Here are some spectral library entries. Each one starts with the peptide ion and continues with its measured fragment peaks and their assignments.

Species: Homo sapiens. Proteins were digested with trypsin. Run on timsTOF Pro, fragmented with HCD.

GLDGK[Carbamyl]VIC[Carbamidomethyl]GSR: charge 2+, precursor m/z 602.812
115.087	5	?
127.087	25	?
129.102	13	?
143.083	5	?
143.118	99	a2
155.081	14	?
171.113	41	b2
175.119	18	y1
183.150	6	?
186.125	4	?
200.104	8	?
211.146	6	?
212.103	5	?
227.415	7	?
227.446	12	?
268.167	8	?
283.141	4	?
286.140	12	b3
299.138	6	?
319.174	19	y3
327.131	12	?
335.151	6	?
344.157	14	DGK[Carbamyl] internal
379.209	5	?
384.154	6	?
438.742	6	?
462.181	7	y4-NH3
464.195	6	?
479.204	53	y4
494.244	5	?
496.257	7	b5-H2O
497.237	5	b5-NH3
502.748	6	?
503.772	7	?
575.262	4	y5-NH3
579.221	5	?
581.311	10	?
591.292	5	?
592.288	89	y5
606.297	5	?
680.266	18	?
681.275	18	?
682.266	5	?
691.357	100	y6
751.414	6	?
793.354	14	?
794.356	19	?
804.405	5	?
822.448	5	?
845.431	7	y7-NH3
862.462	8	y7
876.475	12	?
902.454	23	y8-NH3
907.449	8	?
909.486	8	?
919.482	20	y8
920.464	8	?
991.500	15	?
999.468	5	?
1006.538	23	?
1017.480	26	y9-NH3
1034.512	9	y9
1035.501	4	?
1061.507	7	?
Est. probability: 0.90